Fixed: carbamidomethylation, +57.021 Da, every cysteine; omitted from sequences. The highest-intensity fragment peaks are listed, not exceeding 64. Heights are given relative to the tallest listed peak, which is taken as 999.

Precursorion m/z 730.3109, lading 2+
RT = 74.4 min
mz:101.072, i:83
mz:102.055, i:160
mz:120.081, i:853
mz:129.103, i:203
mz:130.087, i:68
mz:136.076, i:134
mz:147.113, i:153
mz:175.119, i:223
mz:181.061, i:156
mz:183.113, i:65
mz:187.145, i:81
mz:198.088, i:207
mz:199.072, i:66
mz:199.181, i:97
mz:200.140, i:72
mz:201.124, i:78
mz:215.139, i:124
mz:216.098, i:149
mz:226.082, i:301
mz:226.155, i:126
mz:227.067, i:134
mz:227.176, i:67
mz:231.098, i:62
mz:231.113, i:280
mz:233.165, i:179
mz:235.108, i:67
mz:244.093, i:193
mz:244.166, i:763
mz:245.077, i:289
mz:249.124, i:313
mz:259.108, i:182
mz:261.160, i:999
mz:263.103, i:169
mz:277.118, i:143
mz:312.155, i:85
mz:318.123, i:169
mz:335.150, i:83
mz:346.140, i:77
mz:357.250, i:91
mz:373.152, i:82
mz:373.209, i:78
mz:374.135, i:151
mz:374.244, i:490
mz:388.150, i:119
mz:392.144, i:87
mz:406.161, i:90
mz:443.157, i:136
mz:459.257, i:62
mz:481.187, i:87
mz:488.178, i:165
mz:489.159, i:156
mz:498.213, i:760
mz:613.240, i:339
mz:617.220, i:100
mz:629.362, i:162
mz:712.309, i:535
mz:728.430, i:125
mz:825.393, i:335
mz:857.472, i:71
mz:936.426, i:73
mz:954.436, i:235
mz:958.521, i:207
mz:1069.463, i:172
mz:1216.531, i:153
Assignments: 175.12: y1 +R, 335.15: y2 +C, 498.21: y3 +Y, 613.24: y4 +D, 712.31: y5 +V, 825.39: y6 +I, 954.44: y7 +E, 1069.46: y8 +D, 1216.53: y9 +F, 244.09: b2 +QD, 318.12: y2-17, 481.19: y3-17, 936.43: y7-18, 226.08: b2-18, 227.07: b2-17, 373.15: b3-18, 374.14: b3-17, 488.18: b4-18, 489.16: b4-17, 617.22: b5-18, 101.07: a1, 216.10: a2, 235.11: internal DF-28, 245.08: internal DE, 263.10: internal DF, 392.14: internal FDE, 102.06: immonium E, 120.08: immonium F, 136.08: immonium Y
Leading candidate: QDFDEIVDYCR [confident]
Mods: only the fixed ones
Chemical formula: C62H90N16O23S
Calculated mass: 1458.6085 Da
Backbone bonds with an ion: 9 of 10
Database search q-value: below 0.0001
Observed mass: 1458.607 Da
Order taken from the database: Q1-D2

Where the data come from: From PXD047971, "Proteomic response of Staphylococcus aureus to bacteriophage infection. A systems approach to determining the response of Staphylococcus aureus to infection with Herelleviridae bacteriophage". This sample is of Staphylococcus aureus origin. The sample: strain: SA191REV (sequence type 239); material: cells; medium: LB. The proteins had been digested by trypsin. MS used: Q Exactive HF.